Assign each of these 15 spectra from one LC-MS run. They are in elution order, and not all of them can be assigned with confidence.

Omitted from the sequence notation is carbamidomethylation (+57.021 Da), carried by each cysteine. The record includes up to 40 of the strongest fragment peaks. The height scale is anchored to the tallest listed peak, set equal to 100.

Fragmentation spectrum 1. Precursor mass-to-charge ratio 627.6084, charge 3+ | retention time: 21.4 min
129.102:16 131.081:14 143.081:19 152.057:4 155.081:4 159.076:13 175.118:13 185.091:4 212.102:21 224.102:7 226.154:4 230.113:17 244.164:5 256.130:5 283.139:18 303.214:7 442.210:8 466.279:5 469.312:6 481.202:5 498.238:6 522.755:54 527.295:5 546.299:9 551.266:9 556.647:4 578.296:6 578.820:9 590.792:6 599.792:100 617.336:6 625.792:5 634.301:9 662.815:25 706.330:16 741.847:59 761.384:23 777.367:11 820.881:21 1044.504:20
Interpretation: AASAASGS(ph)PGPGEGSAGGEKR [99%]
Mods: phosphorylation on S8; Source protein: Transcription intermediary factor 1-beta (TRIM28, Q13263); Residues: 12-32
Matched peaks:
y13^2: 599.792
y17-H3PO4^2: 741.847
y11^2: 522.755
y15-H3PO4^2: 662.815
y8: 761.384
b3-H2O: 212.102
y19-H3PO4^2: 820.881
y11: 1044.504
b2: 143.081
b4-H2O: 283.139
b3: 230.113
y16-H3PO4^2: 706.330
int(AS-CO): 131.081
int(AS): 159.076
y1: 175.118
y18-H3PO4^2: 777.367
y14-H3PO4^2: 634.301
y12^2: 551.266
y5: 546.299
y2: 303.214
y6: 617.336
y13-H2O^2: 590.792
int(PG): 155.081

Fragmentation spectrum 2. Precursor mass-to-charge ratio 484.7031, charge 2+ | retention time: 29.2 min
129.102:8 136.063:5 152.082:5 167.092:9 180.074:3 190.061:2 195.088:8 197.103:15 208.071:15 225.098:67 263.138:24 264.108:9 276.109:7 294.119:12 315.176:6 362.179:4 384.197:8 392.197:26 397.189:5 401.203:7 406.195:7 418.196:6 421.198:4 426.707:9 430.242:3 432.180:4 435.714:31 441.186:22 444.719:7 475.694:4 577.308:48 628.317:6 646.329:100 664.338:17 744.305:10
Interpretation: SHS(ph)GTRPF [95%]
Mods: phosphorylation on S3
Matched peaks:
y6-H3PO4: 646.329
b2: 225.098
y5: 577.308
precursor-H3PO4^2: 435.714
y7-H3PO4^2: 392.197
y2: 263.138
y7^2: 441.186
a2: 197.103
b3-H3PO4: 294.119
y6: 744.305
int(GTR): 315.176
y7-H2O^2: 432.180
precursor-H2O^2: 475.694

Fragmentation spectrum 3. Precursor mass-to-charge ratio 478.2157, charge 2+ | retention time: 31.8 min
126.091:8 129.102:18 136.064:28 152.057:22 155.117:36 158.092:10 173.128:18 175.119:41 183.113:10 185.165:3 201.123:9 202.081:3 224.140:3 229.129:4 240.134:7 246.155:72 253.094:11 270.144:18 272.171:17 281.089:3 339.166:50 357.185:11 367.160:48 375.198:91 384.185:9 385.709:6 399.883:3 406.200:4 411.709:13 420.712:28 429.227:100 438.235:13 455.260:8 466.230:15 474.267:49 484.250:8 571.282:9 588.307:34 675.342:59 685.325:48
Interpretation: S(ph)LSNVEAR [98%]
Mods: phosphorylation on S1; Source protein: Cytosolic phospholipase A2 (PLA2G4A, P47712); Residues: 729-736
Matched peaks:
precursor-H3PO4^2: 429.227
y3: 375.198
y2: 246.155
y6: 675.342
y4: 474.267
y1: 175.119
y5: 588.307
b3-H3PO4: 270.144
int(LS-CO): 173.128
a2: 253.094
y3-H2O: 357.185
b2-H3PO4: 183.113
y1-NH3: 158.092
y5-NH3: 571.282
b4-H3PO4: 384.185
int(LS): 201.123
y7-H2O^2: 385.709
y2-NH3: 229.129
b2: 281.089
int(SN): 202.081

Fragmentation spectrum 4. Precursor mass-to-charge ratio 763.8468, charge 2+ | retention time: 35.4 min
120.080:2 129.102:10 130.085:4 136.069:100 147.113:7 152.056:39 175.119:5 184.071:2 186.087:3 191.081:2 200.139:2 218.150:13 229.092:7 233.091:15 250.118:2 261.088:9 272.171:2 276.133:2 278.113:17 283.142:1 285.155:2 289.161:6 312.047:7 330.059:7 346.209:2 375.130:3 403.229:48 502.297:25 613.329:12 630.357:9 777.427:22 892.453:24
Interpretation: YNNNEDFQVGQAK [99%]
Mods: none; Source protein: Transketolase (TKT, P29401); Residues: 481-493
Matched peaks:
y4: 403.229
y5: 502.297
y8: 892.453
y7: 777.427
b2: 278.113
y2: 218.150
y6-NH3: 613.329
y1-H2O: 129.102
y6: 630.357
b2-NH3: 261.088
y1: 147.113
int(NN): 229.092
y1-NH3: 130.085
b3-NH3: 375.130
int(GQ): 186.087
y3: 346.209
a2: 250.118
y2-H2O: 200.139
F immonium: 120.080
int(QVG): 285.155
int(FQ): 276.133

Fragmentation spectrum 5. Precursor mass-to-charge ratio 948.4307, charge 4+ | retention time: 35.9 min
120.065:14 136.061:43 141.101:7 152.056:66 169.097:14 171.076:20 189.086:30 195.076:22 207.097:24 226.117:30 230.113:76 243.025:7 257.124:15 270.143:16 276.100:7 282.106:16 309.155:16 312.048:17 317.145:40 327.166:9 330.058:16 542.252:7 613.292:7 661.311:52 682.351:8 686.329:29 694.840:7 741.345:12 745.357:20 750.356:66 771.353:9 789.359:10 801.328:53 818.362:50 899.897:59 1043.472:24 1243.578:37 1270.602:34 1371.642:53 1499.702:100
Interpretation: TQSEESRPQSLQQPATSTTETPAS(ph)PAHTTPQTQST [25%]; TQSEESRPQSLQQPATSTTET(ph)PASPAHTTPQTQST [20%]; TQSEESRPQSLQQPATSTTETPASPAHTT(ph)PQTQST [10%]; TQSEESRPQSLQQPATS(ph)TTETPASPAHTTPQTQST [10%]
The doubt is over which residue is modified.
Matched peaks (top candidate):
b13: 1499.702
b2: 230.113
b13^2: 750.356
b7-NH3: 801.328
b12: 1371.642
y6: 661.311
b7: 818.362
b3: 317.145
b11: 1243.578
y2-H2O: 189.086
int(PQ): 226.117
b12^2: 686.329
b9: 1043.472
y2: 207.097
int(PAT): 270.143
int(TPQ-H2O): 309.155
int(QQ): 257.124
y1: 120.065
int(PA): 169.097
b13-H2O^2: 741.345
int(TPQ): 327.166
int(PQSLQQ): 682.351
int(PQTQS): 542.252
int(PA-CO): 141.101
b11-H2O^2: 613.292

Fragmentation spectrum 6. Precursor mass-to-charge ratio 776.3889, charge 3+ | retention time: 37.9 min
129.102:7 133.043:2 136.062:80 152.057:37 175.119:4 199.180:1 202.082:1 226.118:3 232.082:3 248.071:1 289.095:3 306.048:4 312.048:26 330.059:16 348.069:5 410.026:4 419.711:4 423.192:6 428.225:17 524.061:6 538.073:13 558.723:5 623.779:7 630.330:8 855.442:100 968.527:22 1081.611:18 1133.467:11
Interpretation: KNTNDANSCQIIIPQNQVNR [90%]
Mods: only the fixed ones
Matched peaks:
y7: 855.442
y8: 968.527
y9: 1081.611
y7^2: 428.225
b10: 1133.467
y5: 630.330
b11^2: 623.779
b8^2: 423.192
b10-NH3^2: 558.723
y7-NH3^2: 419.711
y1: 175.119
b2-NH3: 226.118
int(CQ): 289.095
C(cam) immonium: 133.043
int(SC): 248.071
int(NS): 202.082

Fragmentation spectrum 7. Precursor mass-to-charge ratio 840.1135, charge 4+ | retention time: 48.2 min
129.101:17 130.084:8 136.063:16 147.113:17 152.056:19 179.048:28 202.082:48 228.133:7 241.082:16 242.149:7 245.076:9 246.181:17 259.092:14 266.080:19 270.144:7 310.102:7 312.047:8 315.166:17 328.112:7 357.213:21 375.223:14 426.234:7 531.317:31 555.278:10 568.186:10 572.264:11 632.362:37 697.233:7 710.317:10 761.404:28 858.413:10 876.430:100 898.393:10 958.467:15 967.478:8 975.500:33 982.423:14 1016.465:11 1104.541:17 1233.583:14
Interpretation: SNIQENTQTPTVQEES(ph)EEEEVDETGVEVK [50%]; SNIQENTQTPT(ph)VQEESEEEEVDETGVEVK [35%]; SNIQENTQT(ph)PTVQEESEEEEVDETGVEVK [10%]
The doubt is over which residue is modified.
Source protein: Nascent polypeptide-associated complex subunit alpha (NACA, Q13765); Residues: 151-179
Matched peaks (top candidate):
y8: 876.430
b2: 202.082
y6: 632.362
y9: 975.500
y5: 531.317
y7: 761.404
y3-H2O: 357.213
y1: 147.113
b3: 315.166
y1-H2O: 129.101
y10: 1104.541
y2: 246.181
int(EE-H2O): 241.082
y9-NH3: 958.467
int(EE): 259.092
y3: 375.223
y11: 1233.583
b5: 572.264
b9: 1016.465
y8-H2O: 858.413
b8-NH3: 898.393
int(PTVQE): 555.278
int(DE): 245.076
y1-NH3: 130.084
int(NI): 228.133
int(IQ): 242.149
int(PTVQ): 426.234

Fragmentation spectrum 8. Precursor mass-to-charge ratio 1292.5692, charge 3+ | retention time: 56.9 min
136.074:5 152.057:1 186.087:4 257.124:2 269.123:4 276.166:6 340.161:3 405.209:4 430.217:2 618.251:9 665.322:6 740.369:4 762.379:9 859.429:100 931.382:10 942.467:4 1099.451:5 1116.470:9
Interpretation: GQPGNAYDGAGQPSAAYLSMSQGAVANANST(ph)PPPYERT [60%]; GQPGNAYDGAGQPSAAYLSMSQGAVANANS(ph)TPPPYERT [10%]; GQPGNAYDGAGQPSAAYLSMS(ph)QGAVANANSTPPPYERT [5%]; GQPGNAYDGAGQPS(ph)AAYLSMSQGAVANANSTPPPYERT [5%]
The doubt is over which residue is modified.
Matched peaks (top candidate):
y7: 859.429
b10: 931.382
b12: 1116.470
y6: 762.379
int(PGNAYD): 618.251
y2: 276.166
y5: 665.322
b12-NH3: 1099.451
Y immonium: 136.074
y8-H3PO4: 942.467
y3: 405.209
int(PPPYER): 740.369
b2: 186.087
int(PGN): 269.123
b4: 340.161
y7^2: 430.217
int(AGQ): 257.124

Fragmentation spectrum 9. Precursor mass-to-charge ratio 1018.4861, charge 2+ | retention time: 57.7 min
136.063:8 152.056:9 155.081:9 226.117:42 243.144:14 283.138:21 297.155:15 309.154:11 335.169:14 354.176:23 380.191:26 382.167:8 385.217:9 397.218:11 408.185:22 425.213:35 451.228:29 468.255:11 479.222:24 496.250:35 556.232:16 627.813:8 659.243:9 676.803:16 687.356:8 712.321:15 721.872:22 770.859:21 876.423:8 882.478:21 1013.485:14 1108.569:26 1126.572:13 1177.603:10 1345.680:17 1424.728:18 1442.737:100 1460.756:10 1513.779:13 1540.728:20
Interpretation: GPQAAAPPAS(ph)PEPFAHIQAV [90%]
Mods: phosphorylation on S10; Source protein: Trafficking protein particle complex subunit 12 (TRAPPC12, Q8WVT3); Residues: 267-286
Matched peaks:
y14-H3PO4: 1442.737
int(PQ): 226.117
b6: 496.250
b5: 425.213
y10: 1108.569
b6-NH3: 479.222
b4: 354.176
y14-H3PO4^2: 721.872
b5-NH3: 408.185
y8: 882.478
b3: 283.138
y14^2: 770.859
y13-H3PO4: 1345.680
int(PQA): 297.155
y15-H3PO4: 1513.779
a5: 397.218
a6: 468.255
y11-H3PO4: 1177.603
int(PPAS(ph)PE): 659.243
b2: 155.081

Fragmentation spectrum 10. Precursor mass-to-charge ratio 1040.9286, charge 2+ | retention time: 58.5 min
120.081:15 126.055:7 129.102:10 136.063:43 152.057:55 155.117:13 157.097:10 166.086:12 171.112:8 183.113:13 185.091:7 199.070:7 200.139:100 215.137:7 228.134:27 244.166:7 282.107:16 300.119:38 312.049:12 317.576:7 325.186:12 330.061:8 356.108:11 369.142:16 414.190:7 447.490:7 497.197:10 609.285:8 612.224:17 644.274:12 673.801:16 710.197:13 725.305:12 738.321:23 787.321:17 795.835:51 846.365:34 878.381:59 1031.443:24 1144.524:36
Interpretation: NLPSDS(ph)QDLGQHGLEEDF [60%]; NLPS(ph)DSQDLGQHGLEEDF [25%]
The doubt is over which residue is modified.
Source protein: Serglycin (SRGN, P10124); Residues: 139-156
Matched peaks (top candidate):
a2: 200.139
y16-H3PO4^2: 878.381
int(PSD): 300.119
y10: 1144.524
y7: 846.365
b2: 228.134
y9: 1031.443
int(PSD-H2O): 282.107
F immonium: 120.081
int(PSDS(ph)QD): 710.197
y1: 166.086
b3: 325.186

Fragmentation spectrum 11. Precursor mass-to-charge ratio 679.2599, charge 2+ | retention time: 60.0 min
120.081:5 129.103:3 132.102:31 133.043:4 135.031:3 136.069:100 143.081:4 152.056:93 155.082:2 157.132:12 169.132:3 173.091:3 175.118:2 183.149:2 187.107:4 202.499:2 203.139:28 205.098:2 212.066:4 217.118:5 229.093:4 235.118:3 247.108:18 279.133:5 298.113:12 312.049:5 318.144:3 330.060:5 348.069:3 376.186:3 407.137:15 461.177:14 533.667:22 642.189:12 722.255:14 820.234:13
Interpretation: NNS(ph)YTCYTAAI [95%]
Mods: phosphorylation on S3; Source protein: Sodium-dependent phosphate transporter 2 (SLC20A2, Q08357); Residues: 383-393
Matched peaks:
y1: 132.102
y2: 203.139
b6-H3PO4: 722.255
b4-H3PO4: 461.177
b6: 820.234
b5-H2O: 642.189
b3-H3PO4: 298.113
C(cam) immonium: 133.043
b2-NH3: 212.066
b2: 229.093

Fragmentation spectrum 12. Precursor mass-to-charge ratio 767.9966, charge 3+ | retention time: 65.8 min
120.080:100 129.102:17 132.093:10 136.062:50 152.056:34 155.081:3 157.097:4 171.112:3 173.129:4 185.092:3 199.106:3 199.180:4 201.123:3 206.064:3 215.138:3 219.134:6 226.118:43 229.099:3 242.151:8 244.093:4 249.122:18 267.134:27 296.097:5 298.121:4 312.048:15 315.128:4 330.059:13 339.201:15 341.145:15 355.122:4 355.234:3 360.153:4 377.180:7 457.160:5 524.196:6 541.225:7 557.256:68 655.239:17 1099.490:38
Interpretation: KS(ph)PMMPENAENEGDALLQFT [60%]
Matched peaks:
F immonium: 120.080
b5-H3PO4: 557.256
y2: 267.134
y2-H2O: 249.122
b5: 655.239
int(PEN): 341.145
int(LQ): 242.151
y3-H2O: 377.180
int(PENAE): 541.225
b4: 524.196
b2: 296.097
int(EN): 244.093
int(ENA): 315.128
int(PM): 229.099
int(LLQ): 355.234

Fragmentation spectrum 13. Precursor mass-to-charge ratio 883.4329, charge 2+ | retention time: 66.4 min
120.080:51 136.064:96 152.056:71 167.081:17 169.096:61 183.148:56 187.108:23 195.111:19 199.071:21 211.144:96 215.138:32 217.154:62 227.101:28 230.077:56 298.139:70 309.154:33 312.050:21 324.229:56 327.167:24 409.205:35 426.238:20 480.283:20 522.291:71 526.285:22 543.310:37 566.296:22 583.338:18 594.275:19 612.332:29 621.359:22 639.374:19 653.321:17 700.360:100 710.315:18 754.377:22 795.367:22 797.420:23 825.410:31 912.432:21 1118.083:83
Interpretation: VSEPLLSATSAS(ph)PTQVV [85%]
Mods: phosphorylation on S12; Source protein: Myocardin-related transcription factor A (MRTFA, Q969V6); Residues: 145-161
Matched peaks:
b3-H2O: 298.139
y2: 217.154
b2-H2O: 169.096
int(PLL): 324.229
y5: 543.310
int(PTQ-H2O): 309.154
y6-H3PO4: 612.332
int(PTQ): 327.167
b2: 187.108
b6-H2O: 621.359
b5: 526.285
b6: 639.374
y6: 710.315

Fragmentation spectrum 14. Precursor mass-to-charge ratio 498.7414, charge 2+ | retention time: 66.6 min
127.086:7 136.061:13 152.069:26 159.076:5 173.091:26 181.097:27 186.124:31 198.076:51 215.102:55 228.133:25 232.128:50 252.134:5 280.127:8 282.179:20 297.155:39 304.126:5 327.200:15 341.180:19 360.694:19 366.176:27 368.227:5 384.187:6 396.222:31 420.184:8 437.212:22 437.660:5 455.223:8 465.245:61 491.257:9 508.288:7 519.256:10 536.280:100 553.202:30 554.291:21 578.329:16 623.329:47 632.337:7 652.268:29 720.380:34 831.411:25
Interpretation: ASS(ph)LNVLNV [95%]
Mods: phosphorylation on S3
Matched peaks:
y2-NH3: 215.102
y2: 232.128
b5: 553.202
b6: 652.268
b6-H3PO4: 554.291
b4-H3PO4: 341.180
y3-H2O: 327.200
b5-H3PO4: 455.223
b2: 159.076

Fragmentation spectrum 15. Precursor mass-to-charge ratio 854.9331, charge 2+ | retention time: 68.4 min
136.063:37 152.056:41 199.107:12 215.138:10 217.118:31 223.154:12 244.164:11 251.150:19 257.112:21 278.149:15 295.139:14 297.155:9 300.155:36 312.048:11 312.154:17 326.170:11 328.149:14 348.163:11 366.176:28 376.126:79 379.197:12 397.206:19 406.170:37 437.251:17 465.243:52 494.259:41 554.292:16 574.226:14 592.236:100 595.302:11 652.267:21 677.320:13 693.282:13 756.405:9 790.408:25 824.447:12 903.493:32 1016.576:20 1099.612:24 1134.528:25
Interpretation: HLDVPDIIITPPT(ph)PT [90%]; HLDVPDIIIT(ph)PPTPT [5%]
The doubt is over which residue is modified.
Mods: phosphorylation on T13; Source protein: Uncharacterized protein C16orf74 (C16orf74, Q96GX8); Residues: 32-46
Matched peaks (top candidate):
y5: 592.236
int(PPT(ph)): 376.126
b4: 465.243
y5-H3PO4: 494.259
y3-H3PO4: 300.155
b8: 903.493
y2: 217.118
b3: 366.176
b7: 790.408
b10-H2O: 1099.612
b9: 1016.576
b2: 251.150
y4-H3PO4: 397.206
a4: 437.251
int(DVP): 312.154
y5-H2O: 574.226
y6: 693.282
b6: 677.320
a2: 223.154
y2-H2O: 199.107
int(PDI): 326.170
b3-H2O: 348.163
y6-H3PO4: 595.302
int(IT): 215.138

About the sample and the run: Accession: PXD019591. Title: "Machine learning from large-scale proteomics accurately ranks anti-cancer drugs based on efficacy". Source organism: Homo sapiens. Digestion enzyme: trypsin. Note that the instrument was Q Exactive Plus.